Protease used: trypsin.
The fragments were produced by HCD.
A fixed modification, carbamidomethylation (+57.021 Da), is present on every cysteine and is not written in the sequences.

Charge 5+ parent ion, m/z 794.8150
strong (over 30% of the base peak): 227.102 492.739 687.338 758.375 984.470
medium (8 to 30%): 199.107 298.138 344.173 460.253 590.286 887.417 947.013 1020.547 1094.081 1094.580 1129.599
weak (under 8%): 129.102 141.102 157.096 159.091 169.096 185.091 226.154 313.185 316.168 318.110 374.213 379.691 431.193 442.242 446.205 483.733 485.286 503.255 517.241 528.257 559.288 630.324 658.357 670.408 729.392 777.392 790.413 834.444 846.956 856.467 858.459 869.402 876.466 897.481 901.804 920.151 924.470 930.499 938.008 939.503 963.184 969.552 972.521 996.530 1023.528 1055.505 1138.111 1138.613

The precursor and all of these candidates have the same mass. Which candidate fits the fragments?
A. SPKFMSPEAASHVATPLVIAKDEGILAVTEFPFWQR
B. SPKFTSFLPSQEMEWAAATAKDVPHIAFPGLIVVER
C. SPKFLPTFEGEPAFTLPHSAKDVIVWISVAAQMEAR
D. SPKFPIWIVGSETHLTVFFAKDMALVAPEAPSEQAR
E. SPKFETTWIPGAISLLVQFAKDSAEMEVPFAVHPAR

SPKFPIWIVGSETHLTVFFAKDMALVAPEAPSEQAR, listed as D. Count of matched b and y ions: 6 for A, 5 for B, 5 for C, 29 for D and 5 for E.

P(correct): 99%
Fragment assignments: y6+ 687.338 | y9+ 984.470 | y9++ 492.739 | y7+ 758.375 | int PE 227.102 | int APE 298.138 | y6++ 344.173 | b4+ 460.253 | b19++ isotope 1094.580 | y8+ 887.417 | y5+ 590.286 | b20++ 1129.599 | int PE-CO 199.107 | b17++ 947.013 | b18++ 1020.547 | b19++ 1094.081 | b3+ 313.185 | int DMA 318.110 | b7+ 856.467 | y10++ 528.257 | b25+++ 939.503 | y7++ 379.691 | b16++ 897.481 | b17-H2O++ 938.008 | y3+ 374.213 | b15++ 846.956 | y10+ 1055.505 | int DMAL 431.193 | y4+ 503.255 | int AP 169.096 | b22+++ 834.444 | b26+++ 972.521 | int AKDM 446.205 | b4-H2O+ 442.242 | b2+ 185.091 | b24+++ 901.804 | b8+ 969.552 | b3++ 157.096 | y8-H2O+ 869.402 | y9-H2O++ 483.733 | b14++ 790.413 | int MAL 316.168 | int PK 226.154 | imm(W) 159.091 | int AP-CO 141.102